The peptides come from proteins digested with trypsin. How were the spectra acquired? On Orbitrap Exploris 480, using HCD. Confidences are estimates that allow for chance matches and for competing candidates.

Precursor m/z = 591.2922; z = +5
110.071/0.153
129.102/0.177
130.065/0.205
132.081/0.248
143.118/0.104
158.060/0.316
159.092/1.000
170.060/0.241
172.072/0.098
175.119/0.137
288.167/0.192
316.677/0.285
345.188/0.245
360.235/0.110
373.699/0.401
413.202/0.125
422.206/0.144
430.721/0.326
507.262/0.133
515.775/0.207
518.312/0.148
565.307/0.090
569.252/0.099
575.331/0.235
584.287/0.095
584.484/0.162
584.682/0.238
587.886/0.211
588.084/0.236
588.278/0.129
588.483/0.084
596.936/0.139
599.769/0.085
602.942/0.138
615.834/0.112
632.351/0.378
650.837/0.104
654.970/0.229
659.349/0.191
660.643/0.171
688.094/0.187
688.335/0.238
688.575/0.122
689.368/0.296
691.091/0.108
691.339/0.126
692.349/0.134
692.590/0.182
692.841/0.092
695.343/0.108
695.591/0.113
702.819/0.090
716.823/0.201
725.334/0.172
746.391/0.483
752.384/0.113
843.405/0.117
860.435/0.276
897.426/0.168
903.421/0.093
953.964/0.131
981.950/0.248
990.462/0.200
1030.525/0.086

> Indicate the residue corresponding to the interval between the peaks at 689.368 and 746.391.
Measured gap 57.023 versus residue mass 57.021: a match to glycine (G).

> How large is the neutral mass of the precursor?
By the relation M = (m/z − 1.00728) × 5, M is 2951.425 Da.

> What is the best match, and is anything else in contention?
WGGSEKGHVNYPHWSTVGLNGGGGGTGKR
Certainty: very strong, 99%

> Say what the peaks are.
y1: 175.119
y3: 360.235
y6: 575.331
y6++: 288.167
y7: 632.351
y7++: 316.677
y8: 689.368
y8++: 345.188
y9: 746.391
y9++: 373.699
y10: 860.435
y10++: 430.721
y12++: 515.775
y13++: 565.307
y14++: 615.834
y15++: 659.349
y16++: 752.384
b13++: 725.334
b18++: 990.462
b18+++: 660.643
y10-NH3: 843.405
y10-NH3++: 422.206
y12-NH3++: 507.262
y15-NH3++: 650.837
b11-NH3++: 599.769
b13-NH3++: 716.823
b18-NH3++: 981.950
p-NH3^5: 587.886
int. NG: 172.072
H immonium: 110.071
W immonium: 159.092
p-NH3^5 M+1: 588.084